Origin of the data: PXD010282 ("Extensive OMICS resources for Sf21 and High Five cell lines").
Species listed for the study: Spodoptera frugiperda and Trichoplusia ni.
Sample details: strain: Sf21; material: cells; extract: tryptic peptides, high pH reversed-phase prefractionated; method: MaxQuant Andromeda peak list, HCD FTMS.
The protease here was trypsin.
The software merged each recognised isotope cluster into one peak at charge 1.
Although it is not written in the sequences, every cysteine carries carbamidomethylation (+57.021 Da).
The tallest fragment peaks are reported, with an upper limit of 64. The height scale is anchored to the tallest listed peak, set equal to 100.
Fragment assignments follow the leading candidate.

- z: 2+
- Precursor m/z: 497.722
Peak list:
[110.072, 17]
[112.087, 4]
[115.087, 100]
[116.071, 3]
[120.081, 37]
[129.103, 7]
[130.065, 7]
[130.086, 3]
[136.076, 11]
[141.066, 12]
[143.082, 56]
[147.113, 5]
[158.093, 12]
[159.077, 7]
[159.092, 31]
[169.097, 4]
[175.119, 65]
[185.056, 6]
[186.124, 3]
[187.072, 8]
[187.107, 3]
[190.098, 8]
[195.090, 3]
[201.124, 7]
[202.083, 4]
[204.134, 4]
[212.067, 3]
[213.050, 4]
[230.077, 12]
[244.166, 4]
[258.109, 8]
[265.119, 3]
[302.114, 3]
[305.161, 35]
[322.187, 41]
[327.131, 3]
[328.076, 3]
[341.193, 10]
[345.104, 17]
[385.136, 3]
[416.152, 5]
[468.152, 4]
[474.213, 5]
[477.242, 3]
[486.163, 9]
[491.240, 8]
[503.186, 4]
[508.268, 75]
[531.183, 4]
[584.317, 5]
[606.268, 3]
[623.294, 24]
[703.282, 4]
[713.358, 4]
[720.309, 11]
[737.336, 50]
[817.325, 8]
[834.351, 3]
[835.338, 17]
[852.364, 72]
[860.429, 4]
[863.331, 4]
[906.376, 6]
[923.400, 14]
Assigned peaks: y(1) +R at 175.119 | y(2) +F at 322.187 | y(3) +W at 508.268 | y(4) +D at 623.294 | y(5) +N at 737.336 | y(6) +D at 852.364 | y(7) +A at 923.400 | b(2) +AA at 143.082 | b(3) +D at 258.109 | y(1)-NH3 at 158.093 | y(2)-NH3 at 305.161 | y(3)-NH3 at 491.240 | y(4)-NH3 at 606.268 | y(5)-NH3 at 720.309 | y(6)-H2O at 834.351 | y(6)-NH3 at 835.338 | y(7)-NH3 at 906.376 | a(2) at 115.087 | AD-CO internal at 159.077 | AD internal at 187.072 | DN-CO internal at 202.083 | DN internal at 230.077 | DW internal at 302.114 | DND internal at 345.104 | DNDW internal at 531.183 | immonium R-NH3 at 112.087 | immonium F at 120.081 | immonium W at 159.092
Peptide matches:
1. AADNDWFR [0.99]
Modified residues: none
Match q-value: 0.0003